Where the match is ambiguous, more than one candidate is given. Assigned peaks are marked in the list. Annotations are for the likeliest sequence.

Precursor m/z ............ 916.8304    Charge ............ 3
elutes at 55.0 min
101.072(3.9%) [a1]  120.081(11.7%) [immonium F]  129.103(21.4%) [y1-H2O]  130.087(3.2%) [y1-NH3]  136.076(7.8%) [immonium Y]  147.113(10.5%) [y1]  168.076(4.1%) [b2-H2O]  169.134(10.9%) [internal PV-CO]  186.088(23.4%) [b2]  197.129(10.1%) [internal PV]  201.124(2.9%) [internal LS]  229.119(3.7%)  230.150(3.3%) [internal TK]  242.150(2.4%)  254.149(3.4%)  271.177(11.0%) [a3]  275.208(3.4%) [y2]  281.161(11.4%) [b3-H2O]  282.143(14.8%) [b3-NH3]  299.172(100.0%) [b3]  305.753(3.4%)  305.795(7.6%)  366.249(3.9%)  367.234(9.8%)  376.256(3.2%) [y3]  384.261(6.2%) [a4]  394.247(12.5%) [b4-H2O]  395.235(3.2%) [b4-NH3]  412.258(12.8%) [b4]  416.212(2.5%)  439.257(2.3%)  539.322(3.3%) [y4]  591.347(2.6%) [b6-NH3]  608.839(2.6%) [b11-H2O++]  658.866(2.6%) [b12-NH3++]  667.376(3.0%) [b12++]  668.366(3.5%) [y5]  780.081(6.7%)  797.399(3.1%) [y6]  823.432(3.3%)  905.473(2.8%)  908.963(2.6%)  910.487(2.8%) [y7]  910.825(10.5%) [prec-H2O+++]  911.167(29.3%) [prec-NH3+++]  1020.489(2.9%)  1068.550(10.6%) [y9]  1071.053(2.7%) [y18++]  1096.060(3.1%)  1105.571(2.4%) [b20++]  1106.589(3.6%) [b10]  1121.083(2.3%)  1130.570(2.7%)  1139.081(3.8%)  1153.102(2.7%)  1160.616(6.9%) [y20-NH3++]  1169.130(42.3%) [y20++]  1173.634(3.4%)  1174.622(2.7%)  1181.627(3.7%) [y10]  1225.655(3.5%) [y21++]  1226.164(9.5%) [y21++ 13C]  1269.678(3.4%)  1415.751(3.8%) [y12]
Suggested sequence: QGLLPVLESFKVSFLSALEEYTKK, carrying a sodium ion in place of a proton (+21.982 Da) at an undetermined site
Reliability: very likely
Other contenders: none
From protein: Apolipoprotein A-I (APOA1, P02647)
Location: 240-263
Measured neutral mass: 2747.469 Da

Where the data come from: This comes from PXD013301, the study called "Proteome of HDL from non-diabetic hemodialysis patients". The sample was prepared from Homo sapiens. Cleavage enzyme: trypsin. Mass spectrometer used: Q Exactive.